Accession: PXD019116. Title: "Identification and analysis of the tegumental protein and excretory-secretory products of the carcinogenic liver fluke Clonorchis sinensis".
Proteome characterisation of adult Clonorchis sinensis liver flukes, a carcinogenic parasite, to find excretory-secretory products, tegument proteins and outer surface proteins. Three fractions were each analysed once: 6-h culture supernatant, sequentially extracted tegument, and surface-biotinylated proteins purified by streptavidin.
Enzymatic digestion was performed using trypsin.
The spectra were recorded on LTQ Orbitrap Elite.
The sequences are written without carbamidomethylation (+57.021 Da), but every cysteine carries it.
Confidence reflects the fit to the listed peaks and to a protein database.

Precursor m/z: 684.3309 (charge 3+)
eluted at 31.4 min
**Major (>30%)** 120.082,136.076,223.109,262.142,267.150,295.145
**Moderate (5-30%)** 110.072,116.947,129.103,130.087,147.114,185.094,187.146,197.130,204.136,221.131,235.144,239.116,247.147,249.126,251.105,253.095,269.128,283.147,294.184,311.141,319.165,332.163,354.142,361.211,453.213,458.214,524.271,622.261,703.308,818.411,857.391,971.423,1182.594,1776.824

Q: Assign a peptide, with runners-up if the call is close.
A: SYVTHDPGNYVFFYVDK, 0.99

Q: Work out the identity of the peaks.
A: 110.07 Imm-H | 120.08 Imm-F | 129.10 y1-H2O+ | 130.09 y1-NH3+ | 136.08 Imm-Y | 147.11 y1+ | 223.11 a2+ | 239.12 internal TH | 247.15 internal VF | 251.11 b2+ | 253.10 internal HD | 262.14 y2+ | 267.15 internal FF-CO | 269.13 internal PGN | 283.15 internal FY-CO | 295.15 internal FF | 311.14 internal FY | 332.16 b3-H2O+ | 354.14 internal THD | 361.21 y3+ | 453.21 internal VTHD | 458.21 internal FFY | 524.27 y4+ | 703.31 b6+ | 818.41 y6+ | 857.39 b8+ | 971.42 b9+